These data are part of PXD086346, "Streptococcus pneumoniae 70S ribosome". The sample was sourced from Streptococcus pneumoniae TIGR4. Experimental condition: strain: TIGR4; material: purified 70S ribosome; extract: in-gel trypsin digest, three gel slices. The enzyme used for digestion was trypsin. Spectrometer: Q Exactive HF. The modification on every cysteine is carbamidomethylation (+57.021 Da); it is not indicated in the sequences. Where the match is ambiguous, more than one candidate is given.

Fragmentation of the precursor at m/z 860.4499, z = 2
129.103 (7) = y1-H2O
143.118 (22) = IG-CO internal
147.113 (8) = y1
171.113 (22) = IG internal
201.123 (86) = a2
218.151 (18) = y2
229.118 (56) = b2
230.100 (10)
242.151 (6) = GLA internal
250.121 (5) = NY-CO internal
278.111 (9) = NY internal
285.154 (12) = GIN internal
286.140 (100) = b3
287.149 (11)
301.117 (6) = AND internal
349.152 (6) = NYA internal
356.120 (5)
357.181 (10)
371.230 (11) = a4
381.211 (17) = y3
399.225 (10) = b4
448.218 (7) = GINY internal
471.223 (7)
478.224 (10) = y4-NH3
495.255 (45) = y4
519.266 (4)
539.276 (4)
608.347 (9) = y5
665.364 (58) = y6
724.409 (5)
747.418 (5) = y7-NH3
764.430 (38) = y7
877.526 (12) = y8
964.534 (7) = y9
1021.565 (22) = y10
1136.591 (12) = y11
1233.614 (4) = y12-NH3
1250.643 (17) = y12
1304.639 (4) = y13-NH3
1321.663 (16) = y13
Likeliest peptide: DIGLANDGSIVGINYAK
Posterior probability: 99%
Chemical formula: C75H122N20O26
Matched intensity: 92%
Bond coverage: 15 of 16
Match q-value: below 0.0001
From protein: Maltooligosaccharide ABC transporter solute-binding lipoprotein (malX, P59213)
Species: Streptococcus pneumoniae
Stretches of unproven order: D1-I2